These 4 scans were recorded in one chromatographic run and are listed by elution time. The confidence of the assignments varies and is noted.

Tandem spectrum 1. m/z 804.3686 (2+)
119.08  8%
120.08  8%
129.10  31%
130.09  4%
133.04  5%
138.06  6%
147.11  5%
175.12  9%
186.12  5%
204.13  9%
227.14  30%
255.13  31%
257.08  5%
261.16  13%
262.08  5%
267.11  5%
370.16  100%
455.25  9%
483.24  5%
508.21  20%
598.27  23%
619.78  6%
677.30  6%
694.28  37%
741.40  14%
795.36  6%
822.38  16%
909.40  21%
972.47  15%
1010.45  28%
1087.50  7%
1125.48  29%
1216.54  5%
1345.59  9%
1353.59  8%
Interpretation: (+26)-LDDLDTSKGEC(cam)SGGK (90%)
Modified residues: an acetaldehyde adduct on the N-terminus and carbamidomethylation on C11 | Cleavages seen: 11 of 14 | From protein: Superoxide dismutase copper/zinc binding domain-containing protein (DPMN_117744, A0A9D4JL19)
Fragment matches:
119.08  8% none
120.08  8% none
129.10  31% y1-H2O+
130.09  4% y1-NH3+
133.04  5% C(cam) immonium
138.06  6% none
147.11  5% y1+
175.12  9% none
186.12  5% y2-H2O+
204.13  9% y2+
227.14  30% a2+
255.13  31% b2+
257.08  5% none
261.16  13% y3+
262.08  5% none
267.11  5% none
370.16  100% b3+
455.25  9% a4+
483.24  5% b4+
508.21  20% y5+
598.27  23% b5+
619.78  6% y12++
677.30  6% y13++
694.28  37% y7+
741.40  14% none
795.36  6% precursor-H2O++
822.38  16% y8+
909.40  21% y9+
972.47  15% none
1010.45  28% none
1087.50  7% none
1125.48  29% y11+
1216.54  5% none
1345.59  9% none
1353.59  8% y13+

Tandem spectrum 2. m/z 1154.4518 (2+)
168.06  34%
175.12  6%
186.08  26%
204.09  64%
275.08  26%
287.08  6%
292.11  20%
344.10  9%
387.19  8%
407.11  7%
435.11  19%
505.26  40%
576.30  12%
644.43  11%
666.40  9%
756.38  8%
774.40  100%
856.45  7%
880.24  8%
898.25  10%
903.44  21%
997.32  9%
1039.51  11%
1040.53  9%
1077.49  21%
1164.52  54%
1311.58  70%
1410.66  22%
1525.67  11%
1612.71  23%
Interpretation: C(cam)GGC(cam)C(cam)TSDVFSC(pam)EPTATQEK (90%)
Modified residues: carbamidomethylation on C1, carbamidomethylation on C4, carbamidomethylation on C5 and propionamide on C12 | Chemical formula: C90H142N26O37S4 | Cleavages seen: 12 of 19 | From protein: Platelet-derived growth factor (PDGF) family profile domain-containing protein (DPMN_116218, A0A9D4QTC7)
Fragment matches:
168.06  34% none
175.12  6% none
186.08  26% none
204.09  64% none
275.08  26% b3+
287.08  6% none
292.11  20% none
344.10  9% none
387.19  8% y3-NH3+
407.11  7% a4+
435.11  19% b4+
505.26  40% y4+
576.30  12% y5+
644.43  11% none
666.40  9% none
756.38  8% y7-H2O+
774.40  100% y7+
856.45  7% none
880.24  8% b8-H2O+
898.25  10% b8+
903.44  21% y8+
997.32  9% b9+
1039.51  11% none
1040.53  9% none
1077.49  21% y9+
1164.52  54% y10+
1311.58  70% y11+
1410.66  22% y12+
1525.67  11% y13+
1612.71  23% y14+

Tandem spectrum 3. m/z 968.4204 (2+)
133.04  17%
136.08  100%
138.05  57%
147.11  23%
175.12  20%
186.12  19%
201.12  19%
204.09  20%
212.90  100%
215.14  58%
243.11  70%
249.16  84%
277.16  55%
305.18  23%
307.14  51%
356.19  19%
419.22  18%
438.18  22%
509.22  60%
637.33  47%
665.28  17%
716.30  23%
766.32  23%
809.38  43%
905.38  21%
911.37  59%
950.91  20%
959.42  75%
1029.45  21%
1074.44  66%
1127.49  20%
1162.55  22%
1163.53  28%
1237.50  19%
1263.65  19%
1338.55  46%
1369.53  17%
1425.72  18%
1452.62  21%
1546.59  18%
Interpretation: YILDNQNLDGDFANTGK + a calcium ion in place of two protons (+37.947 Da) (site open) (40%); else another sequence or form (60%)
Fragment matches:
133.04  17% none
136.08  100% Y immonium
138.05  57% none
147.11  23% y1+
175.12  20% none
186.12  19% y2-H2O+
201.12  19% none
204.09  20% none
212.90  100% none
215.14  58% none
243.11  70% none
249.16  84% a2+
277.16  55% b2+
305.18  23% y3+
307.14  51% none
356.19  19% QNL internal
419.22  18% y4+
438.18  22% none
509.22  60% none
637.33  47% y6+
665.28  17% none
716.30  23% none
766.32  23% none
809.38  43% y8+
905.38  21% none
911.37  59% none
950.91  20% none
959.42  75% precursor-H2O++
1029.45  21% none
1074.44  66% none
1127.49  20% b9+
1162.55  22% none
1163.53  28% none
1237.50  19% none
1263.65  19% none
1338.55  46% none
1369.53  17% none
1425.72  18% none
1452.62  21% none
1546.59  18% y14+

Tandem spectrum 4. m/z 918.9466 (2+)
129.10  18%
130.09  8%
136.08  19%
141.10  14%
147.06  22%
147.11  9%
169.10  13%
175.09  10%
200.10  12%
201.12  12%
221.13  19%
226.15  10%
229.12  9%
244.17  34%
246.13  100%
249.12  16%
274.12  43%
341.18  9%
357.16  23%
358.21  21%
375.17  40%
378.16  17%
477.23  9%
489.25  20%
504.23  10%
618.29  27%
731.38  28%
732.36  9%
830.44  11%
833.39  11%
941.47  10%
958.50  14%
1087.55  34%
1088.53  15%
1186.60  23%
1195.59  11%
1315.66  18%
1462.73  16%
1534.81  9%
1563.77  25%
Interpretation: C(pam)VTFEVEQVIEMNPK (75%); else another sequence or form (25%)
Fragment matches:
129.10  18% y1-H2O+
130.09  8% y1-NH3+
136.08  19% none
141.10  14% none
147.06  22% a1+
147.11  9% y1+
169.10  13% none
175.09  10% none
200.10  12% none
201.12  12% VT internal
221.13  19% TF-CO internal
226.15  10% y2-H2O+
229.12  9% EV internal
244.17  34% y2+
246.13  100% a2+
249.12  16% TF internal
274.12  43% b2+
341.18  9% y3-NH3+
357.16  23% b3-H2O+
358.21  21% y3+
375.17  40% b3+
378.16  17% TFE internal
477.23  9% VTFE internal
489.25  20% y4+
504.23  10% b4-H2O+
618.29  27% y5+
731.38  28% y6+
732.36  9% none
830.44  11% y7+
833.39  11% none
941.47  10% y8-NH3+
958.50  14% y8+
1087.55  34% y9+
1088.53  15% none
1186.60  23% y10+
1195.59  11% none
1315.66  18% y11+
1462.73  16% y12+
1534.81  9% none
1563.77  25% y13+

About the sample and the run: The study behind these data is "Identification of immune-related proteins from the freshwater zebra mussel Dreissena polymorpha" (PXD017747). This one is from Dreissena polymorpha. The proteins had been digested by trypsin. Acquired on Q Exactive HF.